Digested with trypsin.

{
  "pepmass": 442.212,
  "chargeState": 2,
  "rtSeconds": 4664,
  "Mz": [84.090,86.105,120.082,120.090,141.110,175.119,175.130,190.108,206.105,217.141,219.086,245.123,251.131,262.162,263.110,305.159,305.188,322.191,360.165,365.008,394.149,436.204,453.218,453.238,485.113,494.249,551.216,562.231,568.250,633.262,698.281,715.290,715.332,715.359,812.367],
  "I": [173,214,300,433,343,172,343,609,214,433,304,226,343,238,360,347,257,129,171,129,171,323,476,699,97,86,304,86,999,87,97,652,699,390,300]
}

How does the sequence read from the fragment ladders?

A precursor at m/z 442.212 with charge 2+ means a neutral mass of 882.409 Da.

y-ion ladder, read starting at the C-terminus, from H2O plus a proton (19.018):
y1 175.119: +156.101 = R
y2 322.191: +147.072 = F
y3 453.238: +131.047 = M
y4 568.250: +115.012 = D
y5 715.332: +147.082 = F
y6 812.367: +97.035 = P
Gap between the last y ion and the whole peptide (MH+): 71.05 = A

The match is APFDMFR (calculated mass 882.406 Da).

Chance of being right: 0.99
Matched peaks:
F immonium: 120.082
y1: 175.119
y2-NH3: 305.159
y2: 322.191
internal-FDM: 394.149
y3-NH3: 436.204
y3: 453.238
y4-NH3: 551.216
b5: 562.231
y4: 568.250
y5-NH3: 698.281
y5: 715.332
y6: 812.367